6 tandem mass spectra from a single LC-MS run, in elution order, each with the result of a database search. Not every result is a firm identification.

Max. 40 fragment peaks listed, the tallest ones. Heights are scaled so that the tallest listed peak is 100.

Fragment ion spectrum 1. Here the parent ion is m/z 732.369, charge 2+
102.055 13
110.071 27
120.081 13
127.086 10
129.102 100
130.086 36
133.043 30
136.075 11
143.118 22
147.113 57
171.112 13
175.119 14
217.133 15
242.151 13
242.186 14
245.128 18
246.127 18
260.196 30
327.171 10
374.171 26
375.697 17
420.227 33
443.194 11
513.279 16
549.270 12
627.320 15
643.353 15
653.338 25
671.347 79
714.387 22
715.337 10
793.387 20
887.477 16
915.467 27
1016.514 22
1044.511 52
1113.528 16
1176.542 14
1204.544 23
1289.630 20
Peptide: [Carbamidomethyl]-RAVEGTPFEC[Carbamidomethyl]LK (prob. 0.70)
Assignments: 102.055 (immonium E) | 120.081 (immonium F) | 129.102 (y1-H2O) | 130.086 (y1-NH3) | 133.043 (immonium C(cam)) | 143.118 (internal AV-CO) | 147.113 (y1) | 171.112 (internal AV) | 217.133 (internal PF-CO) | 242.186 (y2-H2O) | 245.128 (internal PF) | 260.196 (y2) | 327.171 (b6-H2O(2+)) | 374.171 (internal PFE) | 375.697 (b7-H2O(2+)) | 420.227 (y3) | 513.279 (b4) | 549.270 (y4) | 643.353 (a6) | 653.338 (b6-H2O) | 671.347 (b6) | 793.387 (y6) | 887.477 (a8) | 915.467 (b8) | 1016.514 (a9) | 1044.511 (b9) | 1176.542 (a10) | 1204.544 (b10)

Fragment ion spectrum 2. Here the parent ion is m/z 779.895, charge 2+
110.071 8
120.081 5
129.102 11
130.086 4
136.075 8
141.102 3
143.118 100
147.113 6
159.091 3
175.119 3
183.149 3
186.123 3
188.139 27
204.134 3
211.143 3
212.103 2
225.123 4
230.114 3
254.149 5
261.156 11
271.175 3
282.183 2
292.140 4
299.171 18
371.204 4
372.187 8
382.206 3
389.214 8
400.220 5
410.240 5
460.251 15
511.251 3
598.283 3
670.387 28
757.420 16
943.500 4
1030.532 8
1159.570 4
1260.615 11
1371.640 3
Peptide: [Carbamidomethyl]-IQTESWSPLAQGGK (prob. 0.70)
Assignments: 129.102 (y1-H2O) | 130.086 (y1-NH3) | 143.118 (a1) | 147.113 (y1) | 159.091 (immonium W) | 183.149 (internal PL-CO) | 186.123 (y2-H2O) | 204.134 (y2) | 211.143 (internal PL) | 212.103 (internal QT-H2O) | 230.114 (internal QT) | 261.156 (y3) | 271.175 (a2) | 282.183 (internal PLA) | 299.171 (b2) | 371.204 (y4-H2O) | 372.187 (y4-NH3) | 382.206 (b3-H2O) | 389.214 (y4) | 400.220 (b3) | 410.240 (internal PLAQ) | 460.251 (y5) | 511.251 (b4-H2O) | 598.283 (b5-H2O) | 670.387 (y7) | 757.420 (y8) | 943.500 (y9) | 1030.532 (y10) | 1159.570 (y11) | 1260.615 (y12)

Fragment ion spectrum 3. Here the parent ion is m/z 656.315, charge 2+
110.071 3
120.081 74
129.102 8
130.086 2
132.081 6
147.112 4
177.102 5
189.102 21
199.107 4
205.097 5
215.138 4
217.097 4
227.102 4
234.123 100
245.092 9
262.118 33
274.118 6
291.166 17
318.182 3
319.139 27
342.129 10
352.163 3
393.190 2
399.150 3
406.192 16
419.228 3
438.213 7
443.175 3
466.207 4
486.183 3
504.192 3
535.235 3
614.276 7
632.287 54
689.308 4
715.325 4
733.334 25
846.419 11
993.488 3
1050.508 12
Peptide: [Carbamidomethyl]-GFGFITPEDGSK (prob. 0.70)
Assignments: 120.081 (immonium F) | 129.102 (y1-H2O) | 130.086 (y1-NH3) | 147.112 (y1) | 177.102 (internal FG-CO) | 199.107 (internal TP) | 205.097 (internal FG) | 215.138 (internal IT) | 227.102 (internal PE) | 234.123 (a2) | 262.118 (b2) | 291.166 (y3) | 318.182 (internal GFI) | 319.139 (b3) | 342.129 (internal PED) | 352.163 (internal FGF) | 399.150 (internal PEDG) | 406.192 (y4) | 419.228 (internal GFIT) | 438.213 (a4) | 443.175 (internal TPED) | 466.207 (b4) | 486.183 (internal PEDGS) | 535.235 (y5) | 614.276 (y6-H2O) | 632.287 (y6) | 715.325 (y7-H2O) | 733.334 (y7) | 846.419 (y8) | 993.488 (y9) | 1050.508 (y10)

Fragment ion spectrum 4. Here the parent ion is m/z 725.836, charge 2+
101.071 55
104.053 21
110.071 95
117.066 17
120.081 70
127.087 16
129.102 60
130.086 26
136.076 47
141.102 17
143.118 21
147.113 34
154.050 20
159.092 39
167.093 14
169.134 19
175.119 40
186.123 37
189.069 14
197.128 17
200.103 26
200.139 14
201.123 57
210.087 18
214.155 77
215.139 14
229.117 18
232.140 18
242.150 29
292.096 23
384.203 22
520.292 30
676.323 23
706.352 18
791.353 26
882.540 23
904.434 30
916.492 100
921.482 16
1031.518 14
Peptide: MGMNIIN[Deamidated]DDITGR (prob. 0.80)
Assignments: 104.053 (immonium M) | 175.119 (y1) | 189.069 (b2) | 232.140 (y2) | 676.323 (y6) | 791.353 (y7) | 904.434 (y8)

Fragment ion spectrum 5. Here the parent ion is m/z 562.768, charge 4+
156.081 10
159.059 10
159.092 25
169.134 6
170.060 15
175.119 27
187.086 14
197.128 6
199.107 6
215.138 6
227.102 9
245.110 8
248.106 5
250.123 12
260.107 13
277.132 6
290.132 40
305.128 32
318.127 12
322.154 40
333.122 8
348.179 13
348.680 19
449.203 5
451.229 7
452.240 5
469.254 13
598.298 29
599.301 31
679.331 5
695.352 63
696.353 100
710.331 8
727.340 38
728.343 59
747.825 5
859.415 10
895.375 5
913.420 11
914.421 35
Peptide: VSGNSPVIFDVTHALQC[Glutathione]R (prob. 0.35)
Assignments: 175.119 (y1) | 747.825 (y10(2+)) | 895.375 (y5)

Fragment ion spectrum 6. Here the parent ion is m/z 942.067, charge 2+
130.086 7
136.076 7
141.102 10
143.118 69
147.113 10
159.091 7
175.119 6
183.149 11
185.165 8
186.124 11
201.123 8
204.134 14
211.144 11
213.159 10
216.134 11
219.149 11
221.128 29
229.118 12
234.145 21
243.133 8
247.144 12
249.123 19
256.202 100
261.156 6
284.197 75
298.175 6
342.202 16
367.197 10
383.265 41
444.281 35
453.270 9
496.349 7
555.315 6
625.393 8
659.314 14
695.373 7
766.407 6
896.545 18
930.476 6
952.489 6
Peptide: [Carbamidomethyl]-LLVLEFSKPIIEPLSK (prob. 0.75)
Assignments: 130.086 (y1-NH3) | 143.118 (a1) | 147.113 (y1) | 183.149 (internal PI-CO) | 185.165 (internal LV-CO) | 201.123 (internal LS) | 211.144 (internal PI) | 213.159 (internal LV) | 216.134 (y2-H2O) | 234.145 (y2) | 243.133 (internal LE) | 256.202 (a2) | 284.197 (b2) | 298.175 (internal PLS) | 342.202 (internal VLE) | 383.265 (b3) | 444.281 (y4) | 453.270 (internal PIIE) | 496.349 (b4) | 555.315 (y5-H2O) | 625.393 (b5) | 896.545 (y8)

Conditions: Species: Escherichia coli. Digest: trypsin. Instrument = Q Exactive; fragmentation = HCD.